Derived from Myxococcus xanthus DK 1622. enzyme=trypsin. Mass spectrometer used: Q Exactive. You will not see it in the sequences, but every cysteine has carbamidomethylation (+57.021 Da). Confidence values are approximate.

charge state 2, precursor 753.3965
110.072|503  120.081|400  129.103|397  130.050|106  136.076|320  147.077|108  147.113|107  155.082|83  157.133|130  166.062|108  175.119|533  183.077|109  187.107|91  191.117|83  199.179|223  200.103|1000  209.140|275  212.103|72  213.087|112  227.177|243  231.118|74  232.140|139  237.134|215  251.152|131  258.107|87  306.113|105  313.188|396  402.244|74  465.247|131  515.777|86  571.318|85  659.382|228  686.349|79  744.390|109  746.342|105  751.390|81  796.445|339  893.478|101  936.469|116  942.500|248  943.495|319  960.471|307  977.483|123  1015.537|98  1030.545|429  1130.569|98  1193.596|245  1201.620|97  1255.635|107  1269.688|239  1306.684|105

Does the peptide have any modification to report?
No modification to report.

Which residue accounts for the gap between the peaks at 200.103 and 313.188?
With a residue mass of 113.084, leucine or isoleucine (L/I) matches the gap of 113.085.

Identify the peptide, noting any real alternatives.
- AQLYSFHSVVAQR, probability 99%

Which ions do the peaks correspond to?
b2: 200.103
y1: 175.119
imm H: 110.072
y9: 1030.545
imm F: 120.081
b3: 313.188
y7: 796.445
imm Y: 136.076
y8: 943.495
y10: 1193.596
y6: 659.382
b2-NH3: 183.077
precursor-H2O 2+: 744.390
y11: 1306.684
SV internal: 187.107
y9 2+: 515.777
Likely co-fragmented peptide: GTM[Oxidation]AGLTLDNDAVGR, 2+, precursor 753.86. Ions: y2 232.140, b3 306.113, y4 402.244, y7 746.342, y9 960.471, y12 1201.620